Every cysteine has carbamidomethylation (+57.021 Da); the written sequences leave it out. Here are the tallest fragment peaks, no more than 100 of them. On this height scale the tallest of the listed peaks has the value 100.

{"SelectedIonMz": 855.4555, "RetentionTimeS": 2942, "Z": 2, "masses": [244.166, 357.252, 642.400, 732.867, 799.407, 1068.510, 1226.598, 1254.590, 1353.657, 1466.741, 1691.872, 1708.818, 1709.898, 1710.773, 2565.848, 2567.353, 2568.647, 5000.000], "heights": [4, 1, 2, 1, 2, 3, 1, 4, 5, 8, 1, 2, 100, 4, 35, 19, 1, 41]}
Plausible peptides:
- ASNEQLRPGDWVIPK [strong]
Chemical formula: C76H120N22O23
Theoretical neutral mass: 1708.8897 Da
Share of listed intensity explained: 56%
Residues whose order the peaks leave open: A1-R7, P8-D10, P14-K15
Ion assignments: 1709.898 precursor, 1466.741 b13, 1353.657 b12, 244.166 y2, 1254.590 b11, 1068.510 b10, 642.400 y5, 799.407 b7, 1226.598 a11, 357.252 y3

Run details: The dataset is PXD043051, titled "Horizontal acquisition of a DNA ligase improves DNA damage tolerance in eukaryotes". The sample derives from Adineta vaga. Sample details: material: whole animal soluble protein extract. The digesting enzyme was trypsin. Acquired on timsTOF Pro.